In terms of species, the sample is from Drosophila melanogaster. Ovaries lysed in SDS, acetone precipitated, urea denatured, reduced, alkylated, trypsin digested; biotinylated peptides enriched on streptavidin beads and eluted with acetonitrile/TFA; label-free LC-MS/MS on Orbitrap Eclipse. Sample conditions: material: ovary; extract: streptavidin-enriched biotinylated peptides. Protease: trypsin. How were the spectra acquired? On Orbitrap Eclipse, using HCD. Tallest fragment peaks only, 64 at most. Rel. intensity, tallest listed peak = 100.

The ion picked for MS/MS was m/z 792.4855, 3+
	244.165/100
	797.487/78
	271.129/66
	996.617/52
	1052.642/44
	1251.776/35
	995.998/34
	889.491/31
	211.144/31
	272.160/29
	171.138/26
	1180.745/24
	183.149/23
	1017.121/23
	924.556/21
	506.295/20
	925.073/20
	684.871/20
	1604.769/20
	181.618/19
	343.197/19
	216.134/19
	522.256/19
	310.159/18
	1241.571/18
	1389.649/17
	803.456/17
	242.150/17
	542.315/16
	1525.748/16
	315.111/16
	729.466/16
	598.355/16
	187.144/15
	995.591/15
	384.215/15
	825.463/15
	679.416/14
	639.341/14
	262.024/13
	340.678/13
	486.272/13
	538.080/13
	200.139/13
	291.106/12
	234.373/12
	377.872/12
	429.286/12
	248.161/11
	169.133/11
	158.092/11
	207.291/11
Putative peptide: [Carbamidomethyl]-TIAGKEQLLIAAIAKGLEIIPR - 30%
Precursor neutral mass: 2374.435 Da
Annotated peaks: [(797.487, "y7"), (996.617, "y9"), (1180.745, "y11"), (1251.776, "y12"), (1017.121, "y19²⁺"), (272.160, "b2"), (343.197, "b3"), (506.295, "b9²⁺"), (598.355, "b11²⁺"), (1052.642, "b20²⁺"), (158.092, "y1-NH3"), (639.341, "b6-H2O"), (244.165, "a2"), (183.149, "internal IP-CO"), (200.139, "internal AK"), (211.144, "internal IP"), (242.150, "internal QL")]